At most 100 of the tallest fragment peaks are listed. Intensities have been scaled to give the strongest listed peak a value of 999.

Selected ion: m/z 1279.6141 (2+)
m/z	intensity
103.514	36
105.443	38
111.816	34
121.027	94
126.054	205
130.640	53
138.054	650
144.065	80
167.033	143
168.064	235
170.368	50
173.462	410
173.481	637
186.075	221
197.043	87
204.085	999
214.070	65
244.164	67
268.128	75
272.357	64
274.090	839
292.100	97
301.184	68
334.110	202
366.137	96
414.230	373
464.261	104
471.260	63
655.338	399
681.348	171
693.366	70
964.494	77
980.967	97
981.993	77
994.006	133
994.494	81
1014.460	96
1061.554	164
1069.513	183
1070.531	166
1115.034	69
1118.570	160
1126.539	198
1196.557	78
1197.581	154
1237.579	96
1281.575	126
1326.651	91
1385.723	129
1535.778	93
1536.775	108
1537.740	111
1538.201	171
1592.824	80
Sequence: GADGNTGPAGPAGPLGAAGPP(+15.99)GFP(+15.99)GAP(+15.99)GPK 0.35
Neutral mass: 2557.214 Da
Peak labels: 244.16 y2+; 301.18 y3+; 414.23 y4+; 655.34 y7+; 1069.51 y11+; 1126.54 y12+; 1197.58 y13+; 1535.78 y17+; 1592.82 y18+; 1536.78 y17+ M+1

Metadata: In terms of species, the sample is from Labeo rohita. Conditions of this sample: material: intestine tissue; treatment: vehicle (PBS injection); time: 48 hours post infection. The proteins had been digested by trypsin. Instrument: Orbitrap Fusion, HCD.